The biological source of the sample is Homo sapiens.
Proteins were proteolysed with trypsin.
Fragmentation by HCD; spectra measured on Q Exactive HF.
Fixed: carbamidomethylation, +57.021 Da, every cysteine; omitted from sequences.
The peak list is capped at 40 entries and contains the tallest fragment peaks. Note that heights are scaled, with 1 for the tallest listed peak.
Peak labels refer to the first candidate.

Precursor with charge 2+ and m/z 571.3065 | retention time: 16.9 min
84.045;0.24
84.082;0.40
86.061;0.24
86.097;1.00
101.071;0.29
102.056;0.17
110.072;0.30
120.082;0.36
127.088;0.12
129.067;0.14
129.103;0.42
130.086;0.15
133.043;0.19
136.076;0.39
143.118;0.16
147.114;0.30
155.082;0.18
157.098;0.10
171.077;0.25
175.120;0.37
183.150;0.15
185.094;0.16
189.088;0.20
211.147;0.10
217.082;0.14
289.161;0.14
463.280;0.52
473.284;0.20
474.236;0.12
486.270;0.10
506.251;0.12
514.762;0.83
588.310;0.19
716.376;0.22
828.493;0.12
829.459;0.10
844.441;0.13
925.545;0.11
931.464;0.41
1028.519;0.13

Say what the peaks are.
{"immonium L/I": 86.10, "y10 2+": 514.76, "y9": 931.46, "y1": 175.12, "immonium Q": 101.07, "immonium Q-NH3": 84.05, "y7": 716.38, "y5": 473.28, "y6": 588.31, "int(PS)": 185.09, "a2": 183.15, "y3": 289.16, "y10": 1028.52, "y8": 844.44, "y10-NH3 2+": 506.25, "int(PS-CO)": 157.10, "b2": 211.15}

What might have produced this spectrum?
IPSQQDALGGR, 99%

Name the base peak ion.
m/z 86.097 = immonium L/I; the immonium ion of leucine or isoleucine.